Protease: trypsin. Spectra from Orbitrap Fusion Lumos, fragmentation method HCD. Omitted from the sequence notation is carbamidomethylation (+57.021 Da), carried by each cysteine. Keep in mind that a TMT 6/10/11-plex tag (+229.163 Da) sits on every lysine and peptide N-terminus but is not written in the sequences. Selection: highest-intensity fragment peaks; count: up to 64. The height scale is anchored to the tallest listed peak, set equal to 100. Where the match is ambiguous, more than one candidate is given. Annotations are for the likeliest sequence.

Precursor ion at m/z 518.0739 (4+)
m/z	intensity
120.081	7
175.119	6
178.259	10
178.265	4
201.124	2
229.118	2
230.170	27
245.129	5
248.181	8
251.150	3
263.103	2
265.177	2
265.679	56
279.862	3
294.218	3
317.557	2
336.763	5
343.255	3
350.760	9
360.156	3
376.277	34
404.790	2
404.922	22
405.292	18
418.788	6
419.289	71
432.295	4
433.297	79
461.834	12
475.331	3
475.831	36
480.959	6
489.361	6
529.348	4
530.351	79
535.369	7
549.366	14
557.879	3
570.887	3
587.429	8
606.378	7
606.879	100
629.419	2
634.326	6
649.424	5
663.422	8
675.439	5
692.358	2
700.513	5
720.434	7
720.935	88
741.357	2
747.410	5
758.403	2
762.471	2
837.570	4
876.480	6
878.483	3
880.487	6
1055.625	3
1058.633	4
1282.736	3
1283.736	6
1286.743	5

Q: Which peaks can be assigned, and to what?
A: {"b6++": 606.879, "b8++": 720.935, "y2": 433.297, "y3": 530.351, "b3++": 419.289, "y3++": 265.679, "b4++": 475.831, "y1": 376.277, "tag ion": 230.170, "b6+++": 404.922, "b5++": 549.366, "b2++": 350.760, "b7++": 663.422, "b1": 587.429, "immonium F": 120.081, "b8+++": 480.959, "b2": 700.513, "b3": 837.570, "b1++": 294.218, "int(IH)": 251.150, "b3+++": 279.862, "b4+++": 317.557, "int(DI-CO)": 201.124, "int(DI)": 229.118, "y4": 629.419, "int(FD)": 263.103}

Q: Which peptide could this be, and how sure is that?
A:
1) KIHLFDIDVPGK: 99%

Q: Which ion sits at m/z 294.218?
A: That's b1++ at m/z 294.218, in other words the first residue (K), charge 2+.

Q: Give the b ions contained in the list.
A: b1, b2, b3, b4, b5, b6, b7 and b8.